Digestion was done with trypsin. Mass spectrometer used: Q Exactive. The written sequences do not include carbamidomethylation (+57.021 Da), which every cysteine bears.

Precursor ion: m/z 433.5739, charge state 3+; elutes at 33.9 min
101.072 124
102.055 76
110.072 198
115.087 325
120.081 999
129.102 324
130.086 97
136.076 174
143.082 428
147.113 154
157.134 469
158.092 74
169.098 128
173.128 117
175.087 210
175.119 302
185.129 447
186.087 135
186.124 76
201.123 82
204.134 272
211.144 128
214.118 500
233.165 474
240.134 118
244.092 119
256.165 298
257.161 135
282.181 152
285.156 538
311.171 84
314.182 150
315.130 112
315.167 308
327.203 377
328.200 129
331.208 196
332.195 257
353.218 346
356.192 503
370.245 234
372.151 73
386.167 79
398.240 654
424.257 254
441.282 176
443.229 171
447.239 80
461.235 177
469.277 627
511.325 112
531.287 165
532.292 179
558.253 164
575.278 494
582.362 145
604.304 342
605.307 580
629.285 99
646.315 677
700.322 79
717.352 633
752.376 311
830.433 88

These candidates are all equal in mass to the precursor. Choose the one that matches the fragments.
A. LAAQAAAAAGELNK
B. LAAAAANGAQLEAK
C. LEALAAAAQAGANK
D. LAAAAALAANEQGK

Answer: D
Matched b and y ions by option: 3 for A, 7 for B, 2 for C and 14 for D.

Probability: 0.99
Peak annotations: 147.113 = y(1), 204.134 = y(2), 332.195 = y(3), 461.235 = y(4), 575.278 = y(5), 646.315 = y(6), 717.352 = y(7), 830.433 = y(8), 185.129 = b(2), 256.165 = b(3), 327.203 = b(4), 398.240 = b(5), 469.277 = b(6), 582.362 = b(7), 129.102 = y(1)-H2O, 130.086 = y(1)-NH3, 186.124 = y(2)-H2O, 314.182 = y(3)-H2O, 315.167 = y(3)-NH3, 443.229 = y(4)-H2O, 558.253 = y(5)-NH3, 629.285 = y(6)-NH3, 700.322 = y(7)-NH3, 157.134 = a(2), 370.245 = a(5), 441.282 = a(6), 214.118 = int AAA, 285.156 = int AAAA, 315.130 = int ANE, 372.151 = int NEQ, 386.167 = int AANE, 101.072 = imm Q, 102.055 = imm E